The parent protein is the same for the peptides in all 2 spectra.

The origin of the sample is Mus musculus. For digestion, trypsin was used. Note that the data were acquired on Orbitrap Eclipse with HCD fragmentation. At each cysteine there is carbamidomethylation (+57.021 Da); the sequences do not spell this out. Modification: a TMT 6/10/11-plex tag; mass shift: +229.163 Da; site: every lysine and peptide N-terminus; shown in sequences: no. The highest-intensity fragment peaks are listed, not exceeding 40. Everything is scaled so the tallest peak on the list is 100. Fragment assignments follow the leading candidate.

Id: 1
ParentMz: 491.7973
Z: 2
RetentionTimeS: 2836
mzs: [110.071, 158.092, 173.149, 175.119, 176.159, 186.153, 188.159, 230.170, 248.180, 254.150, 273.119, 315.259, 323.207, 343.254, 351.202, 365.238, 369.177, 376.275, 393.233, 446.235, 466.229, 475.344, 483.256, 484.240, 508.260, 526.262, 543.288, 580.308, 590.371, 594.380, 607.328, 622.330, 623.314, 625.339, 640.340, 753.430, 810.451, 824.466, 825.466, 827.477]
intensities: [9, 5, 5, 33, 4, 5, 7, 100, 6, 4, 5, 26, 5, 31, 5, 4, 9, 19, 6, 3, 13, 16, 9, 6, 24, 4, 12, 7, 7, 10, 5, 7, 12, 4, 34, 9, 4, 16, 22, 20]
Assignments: 175.119: y1 | 446.235: y4 | 543.288: y5 | 640.340: y6 | 343.254: b1 | 594.380: b4 | 158.092: y1-NH3 | 273.119: y2-NH3 | 526.262: y5-NH3 | 622.330: y6-H2O | 623.314: y6-NH3 | 315.259: a1 | 254.150: internal-PGV | 351.202: internal-PPGV | 369.177: internal-PGVD | 466.229: internal-PPGVD | 230.170: whole tag
Sequence: LPPGVDR
Est. probability: 99%

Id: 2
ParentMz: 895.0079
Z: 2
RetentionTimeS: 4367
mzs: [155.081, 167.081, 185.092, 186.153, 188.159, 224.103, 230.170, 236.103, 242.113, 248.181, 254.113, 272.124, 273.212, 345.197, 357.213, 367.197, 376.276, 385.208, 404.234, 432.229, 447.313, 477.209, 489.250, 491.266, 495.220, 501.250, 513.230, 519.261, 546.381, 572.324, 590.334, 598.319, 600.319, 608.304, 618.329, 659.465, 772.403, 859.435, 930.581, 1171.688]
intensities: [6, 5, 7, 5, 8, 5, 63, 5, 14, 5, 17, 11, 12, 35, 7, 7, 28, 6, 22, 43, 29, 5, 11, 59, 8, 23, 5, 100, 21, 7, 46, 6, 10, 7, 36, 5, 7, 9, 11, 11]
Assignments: 376.276: y1 | 447.313: y2 | 546.381: y3 | 659.465: y4 | 930.581: y7 | 1171.688: y10 | 345.197: b1 | 432.229: b2 | 519.261: b3 | 618.329: b4 | 772.403: b6 | 859.435: b7 | 501.250: b3-H2O | 600.319: b4-H2O | 404.234: a2 | 491.266: a3 | 590.334: a4 | 155.081: internal-PG | 167.081: internal-SP-H2O | 185.092: internal-SP | 224.103: internal-PGS-H2O | 242.113: internal-PGS | 254.113: internal-SPS-H2O | 272.124: internal-SPS | 385.208: internal-PSSI | 513.230: internal-PGSPSS | 230.170: whole tag
Sequence: DSSVPGSPSSIVAK
Est. probability: 99%

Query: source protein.
Dematin (Dmtn, Q9WV69).

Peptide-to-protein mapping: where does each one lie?
DSSVPGSPSSIVAK (20-33), LPPGVDR (358-364).

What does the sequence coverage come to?
In residues: 21 of 405, or 5%.